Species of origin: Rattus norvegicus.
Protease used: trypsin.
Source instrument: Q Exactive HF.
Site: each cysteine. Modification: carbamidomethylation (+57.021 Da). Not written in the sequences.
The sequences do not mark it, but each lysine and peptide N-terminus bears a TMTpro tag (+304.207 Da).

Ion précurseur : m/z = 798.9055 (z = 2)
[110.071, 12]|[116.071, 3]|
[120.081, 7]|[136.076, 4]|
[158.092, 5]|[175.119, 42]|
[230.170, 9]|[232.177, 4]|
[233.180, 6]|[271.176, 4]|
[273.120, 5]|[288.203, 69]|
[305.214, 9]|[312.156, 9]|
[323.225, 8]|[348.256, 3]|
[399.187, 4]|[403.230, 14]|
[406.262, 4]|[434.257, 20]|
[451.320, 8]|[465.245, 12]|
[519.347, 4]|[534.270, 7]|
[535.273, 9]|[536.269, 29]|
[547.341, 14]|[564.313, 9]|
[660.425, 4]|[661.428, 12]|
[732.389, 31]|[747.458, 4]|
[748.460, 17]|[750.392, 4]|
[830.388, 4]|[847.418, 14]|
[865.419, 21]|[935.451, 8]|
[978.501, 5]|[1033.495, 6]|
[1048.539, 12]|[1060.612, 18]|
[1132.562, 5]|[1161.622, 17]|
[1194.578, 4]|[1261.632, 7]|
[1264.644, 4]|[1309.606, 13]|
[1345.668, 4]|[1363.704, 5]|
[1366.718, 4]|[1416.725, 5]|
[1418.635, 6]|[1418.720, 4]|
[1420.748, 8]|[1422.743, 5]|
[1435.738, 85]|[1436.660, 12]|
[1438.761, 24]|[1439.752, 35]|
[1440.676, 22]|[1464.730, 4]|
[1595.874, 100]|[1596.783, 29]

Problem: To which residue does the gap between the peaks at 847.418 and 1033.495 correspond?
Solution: The peaks are 186.077 apart, matching tryptophan (W) with residue mass 186.079.

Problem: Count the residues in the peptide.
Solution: It contains 10 residues.

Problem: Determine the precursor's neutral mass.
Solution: The neutral mass is 1595.796 Da, from (m/z − 1.00728) × 2.

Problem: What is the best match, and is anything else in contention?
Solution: CVWDLTDDLR
Confidence: high

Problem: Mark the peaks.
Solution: 158.09 y1-NH3, 175.12 y1, 271.18 y2-NH3, 288.20 y2, 305.21 tag ion, 403.23 y3, 465.25 b1, 564.31 b2, 732.39 y6, 750.39 b3, 830.39 y7-NH3, 847.42 y7, 865.42 b4, 978.50 b5, 1033.50 y8, 1132.56 y9, 1194.58 b7, 1309.61 b8

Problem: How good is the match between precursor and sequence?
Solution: Compared with the calculated m/z (798.9042), the error amounts to +1.6 ppm.

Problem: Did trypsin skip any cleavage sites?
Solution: There are none.

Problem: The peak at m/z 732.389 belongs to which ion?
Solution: At m/z 732.389 the ion is y6, which denotes the last 6 residues (LTDDLR), charge 1+.